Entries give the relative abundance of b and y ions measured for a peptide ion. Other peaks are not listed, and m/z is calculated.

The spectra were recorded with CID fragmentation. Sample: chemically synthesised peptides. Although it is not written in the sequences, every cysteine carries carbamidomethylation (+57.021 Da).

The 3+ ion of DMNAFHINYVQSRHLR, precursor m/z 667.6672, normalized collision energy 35
213.135 1 <y3++>
247.075 5 <b2>
288.203 1 <y2>
291.185 1 <y4++>
361.118 10 <b3>
398.730 2 <y6++>
415.187 6 <b7++>
425.262 3 <y3>
432.155 11 <b4>
448.265 2 <y7++>
472.208 5 <b8++>
529.796 3 <y8++>
553.740 6 <b9++>
579.223 4 <b5>
581.363 4 <y4>
586.818 32 <y9++>
603.274 5 <b10++>
643.360 37 <y10++>
710.819 1 <b12++>
711.889 100 <y11++>
716.282 6 <b6>
785.423 93 <y12++>
788.870 2 <b13++>
796.454 2 <y6>
820.942 45 <y13++>
829.366 6 <b7>
857.399 3 <b14++>
877.964 64 <y14++>
895.522 1 <y7>
913.941 6 <b15++>
943.409 1 <b8>
943.484 1 <y15++>
1058.585 2 <y8>
1106.472 1 <b9>
1172.628 1 <y9>
1205.541 1 <b10>
1333.599 1 <b11>

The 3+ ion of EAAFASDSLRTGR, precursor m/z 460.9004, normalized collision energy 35
167.098 1 <y3++>
175.119 1 <y1>
201.087 1 <b2>
232.140 1 <y2>
245.148 1 <y4++>
272.124 1 <b3>
301.690 1 <y5++>
333.188 1 <y3>
345.206 1 <y6++>
402.720 6 <y7++>
419.193 1 <b4>
446.236 47 <y8++>
481.754 100 <y9++>
489.289 1 <y4>
490.230 1 <b5>
524.757 1 <b10++>
555.289 8 <y10++>
575.280 1 <b11++>
577.262 1 <b6>
590.807 8 <y11++>
602.373 1 <y5>
626.326 1 <y12++>
689.405 1 <y6>
692.289 1 <b7>
779.321 1 <b8>
804.432 1 <y7>
891.464 1 <y8>
892.405 1 <b9>

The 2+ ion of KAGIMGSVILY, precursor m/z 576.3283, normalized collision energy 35
182.081 25 <y1>
200.139 1 <b2>
251.146 1 <b5++>
257.161 1 <b3>
295.165 51 <y2>
370.245 15 <b4>
408.249 6 <y3>
429.249 14 <b9++>
485.791 51 <b10++>
501.285 10 <b5>
507.318 2 <y4>
558.307 7 <b6>
594.350 2 <y5>
645.339 4 <b7>
651.371 3 <y6>
744.407 21 <b8>
782.412 7 <y7>
857.491 100 <b9>
895.496 1 <y8>
952.517 1 <y9>
970.575 84 <b10>
1023.554 1 <y10>

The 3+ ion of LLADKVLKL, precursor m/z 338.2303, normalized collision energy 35
132.102 1 <y1>
187.144 1 <y3++>
227.175 13 <b2>
236.678 3 <y4++>
260.197 1 <y2>
271.171 1 <b5++>
298.213 1 <b3>
300.726 4 <y5++>
358.239 1 <y6++>
373.281 2 <y3>
377.247 1 <b7++>
393.758 100 <y7++>
413.239 1 <b4>
441.295 1 <b8++>
450.300 35 <y8++>
472.349 1 <y4>
541.334 1 <b5>
600.444 1 <y5>
640.403 1 <b6>
715.471 1 <y6>
753.487 1 <b7>
786.508 1 <y7>

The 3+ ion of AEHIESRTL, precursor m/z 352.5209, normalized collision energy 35
132.102 15 <y1>
169.577 2 <b3++>
195.129 1 <y3++>
201.087 6 <b2>
226.119 2 <b4++>
233.150 2 <y2>
238.645 2 <y4++>
290.640 19 <b5++>
303.166 3 <y5++>
334.156 28 <b6++>
338.146 33 <b3>
359.708 3 <y6++>
389.251 4 <y3>
412.206 8 <b7++>
428.238 44 <y7++>
451.230 11 <b4>
462.730 95 <b8++>
476.283 55 <y4>
492.759 100 <y8++>
580.273 1 <b5>
605.325 10 <y5>
667.305 1 <b6>
718.409 4 <y6>

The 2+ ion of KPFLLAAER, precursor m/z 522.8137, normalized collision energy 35
175.119 6 <y1>
223.622 1 <y4++>
226.155 17 <b2>
280.164 1 <y5++>
300.199 1 <b5++>
304.162 2 <y2>
335.718 1 <b6++>
371.237 1 <b7++>
373.223 3 <b3>
375.199 8 <y3>
410.240 1 <y7++>
435.758 1 <b8++>
446.236 25 <y4>
458.766 65 <y8++>
486.307 9 <b4>
559.320 37 <y5>
599.392 14 <b5>
670.429 4 <b6>
672.404 43 <y6>
741.466 2 <b7>
819.472 55 <y7>
870.508 10 <b8>
916.525 100 <y8>

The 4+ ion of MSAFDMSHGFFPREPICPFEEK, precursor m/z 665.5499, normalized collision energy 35
203.103 1 <y3++>
219.080 2 <b2>
276.155 1 <y2>
290.117 1 <b3>
325.163 1 <y5++>
405.179 1 <y6++>
405.198 1 <y3>
437.185 1 <b4>
454.175 1 <b8++>
461.721 1 <y7++>
482.686 1 <b9++>
504.557 1 <b13+++>
510.247 1 <y8++>
552.212 2 <b5>
552.266 2 <y4>
556.220 1 <b10++>
584.952 1 <y14+++>
617.617 1 <b16+++>
629.755 1 <b11++>
630.638 1 <y15+++>
649.319 5 <y5>
652.819 1 <y10++>
659.649 1 <y16+++>
670.960 1 <b17+++>
678.281 1 <b12++>
683.253 1 <b6>
701.345 3 <y11++>
703.311 7 <b18+++>
703.329 7 <y17+++>
741.671 12 <y18+++>
756.332 1 <b13++>
770.285 1 <b7>
774.879 2 <y12++>
790.694 28 <y19+++>
809.350 1 <y6>
814.373 100 <y20+++>
820.853 1 <b14++>
838.362 1 <b21+++>
848.414 2 <y13++>
869.379 1 <b15++>
876.924 4 <y14++>
925.921 1 <b16++>
945.454 1 <y15++>
964.365 1 <b9>
988.970 1 <y16++>
1005.937 3 <b17++>
1019.487 1 <y8>
1054.463 1 <b18++>
1054.490 1 <y17++>
1111.434 1 <b10>
1148.529 1 <y9>
1192.518 1 <b20++>
1258.502 1 <b11>

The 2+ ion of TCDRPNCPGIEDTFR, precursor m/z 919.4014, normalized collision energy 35
262.086 1 <b2>
322.187 2 <y2>
377.113 2 <b3>
419.209 1 <y7++>
423.235 53 <y3>
452.674 1 <b7++>
467.735 1 <y8++>
501.200 1 <b8++>
529.711 1 <b9++>
533.214 13 <b4>
538.262 17 <y4>
547.750 1 <y9++>
586.253 1 <b10++>
604.772 1 <y10++>
630.266 1 <b5>
653.298 2 <y11++>
667.305 4 <y5>
708.288 1 <b12++>
731.349 100 <y12++>
744.309 8 <b6>
758.811 1 <b13++>
780.389 5 <y6>
788.862 12 <y13++>
832.346 1 <b14++>
837.410 3 <y7>
868.878 1 <y14++>
904.340 9 <b7>
934.463 24 <y8>
1001.393 1 <b8>
1058.414 3 <b9>
1094.494 6 <y9>
1171.498 8 <b10>
1208.536 4 <y10>
1300.541 18 <b11>
1305.589 40 <y11>
1415.568 71 <b12>
1461.690 1 <y12>
1516.615 3 <b13>
1576.717 1 <y13>
1663.684 6 <b14>

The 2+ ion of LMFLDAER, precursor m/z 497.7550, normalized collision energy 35
175.119 1 <y1>
245.132 24 <b2>
302.158 1 <y5++>
304.162 1 <y2>
375.693 11 <y6++>
392.200 11 <b3>
441.213 2 <y7++>
490.226 14 <y4>
505.284 2 <b4>
603.310 19 <y5>
620.311 3 <b5>
691.348 1 <b6>
750.378 100 <y6>
820.391 1 <b7>
881.419 4 <y7>

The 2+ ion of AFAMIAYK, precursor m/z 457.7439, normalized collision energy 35
147.113 7 <y1>
219.113 36 <b2>
290.150 9 <b3>
310.176 6 <y2>
348.691 10 <y6++>
381.213 7 <y3>
421.190 8 <b4>
422.225 25 <y7++>
494.297 9 <y4>
534.274 5 <b5>
605.312 8 <b6>
625.338 18 <y5>
696.375 100 <y6>
768.375 8 <b7>

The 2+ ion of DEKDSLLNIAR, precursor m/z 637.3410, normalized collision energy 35
245.077 1 <b2>
246.156 7 <y2>
288.119 3 <b5++>
350.229 4 <y6++>
359.240 4 <y3>
373.172 3 <b3>
401.203 3 <b7++>
451.259 2 <y8++>
458.225 4 <b8++>
473.283 24 <y4>
488.199 30 <b4>
515.306 77 <y9++>
550.285 4 <b10++>
575.231 5 <b5>
579.828 100 <y10++>
586.367 59 <y5>
688.315 19 <b6>
699.451 17 <y6>
786.483 52 <y7>
801.399 6 <b7>
901.510 61 <y8>
915.442 7 <b8>
1028.526 5 <b9>
1029.605 9 <y9>
1099.563 13 <b10>

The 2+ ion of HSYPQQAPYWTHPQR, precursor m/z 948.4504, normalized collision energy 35
303.178 1 <y2>
388.162 15 <b3>
400.230 26 <y3>
455.214 1 <b8++>
485.214 8 <b4>
494.243 1 <y7++>
536.746 2 <b9++>
537.289 13 <y4>
578.288 2 <y9++>
613.273 4 <b5>
629.786 1 <b10++>
638.337 16 <y5>
642.318 2 <y10++>
680.309 5 <b11++>
706.347 5 <y11++>
741.331 11 <b6>
754.873 44 <y12++>
797.365 4 <b13++>
812.369 26 <b7>
824.416 15 <y6>
836.405 92 <y13++>
909.421 3 <b8>
987.480 2 <y7>
1072.485 7 <b9>
1084.532 88 <y8>
1155.569 34 <y9>
1258.564 9 <b10>
1283.628 10 <y10>
1359.612 6 <b11>
1411.687 3 <y11>
1496.671 21 <b12>
1508.739 100 <y12>
1593.723 1 <b13>
1671.803 7 <y13>
1721.782 4 <b14>
1758.835 2 <y14>

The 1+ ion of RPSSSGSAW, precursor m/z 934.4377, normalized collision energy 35
276.134 2 <y2>
341.193 8 <b3>
363.166 2 <y3>
420.188 3 <y4>
428.225 10 <b4>
507.220 1 <y5>
515.257 10 <b5>
572.279 10 <b6>
594.252 4 <y6>
659.311 21 <b7>
681.284 3 <y7>
730.348 100 <b8>
778.337 56 <y8>

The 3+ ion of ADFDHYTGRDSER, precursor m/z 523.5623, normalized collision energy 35
175.119 11 <y1>
187.071 9 <b2>
253.614 1 <y4++>
293.616 1 <b5++>
304.162 2 <y2>
334.140 4 <b3>
360.175 8 <y6++>
375.148 4 <b6++>
391.194 16 <y3>
410.699 20 <y7++>
425.672 1 <b7++>
449.167 6 <b4>
454.183 2 <b8++>
492.231 46 <y8++>
506.221 20 <y4>
560.760 90 <y9++>
586.226 12 <b5>
589.747 13 <b10++>
618.274 75 <y10++>
633.263 8 <b11++>
691.808 100 <y11++>
697.784 36 <b12++>
749.289 33 <b6>
749.321 33 <y12++>
820.391 4 <y7>
850.337 1 <b7>
907.358 1 <b8>
1120.513 1 <y9>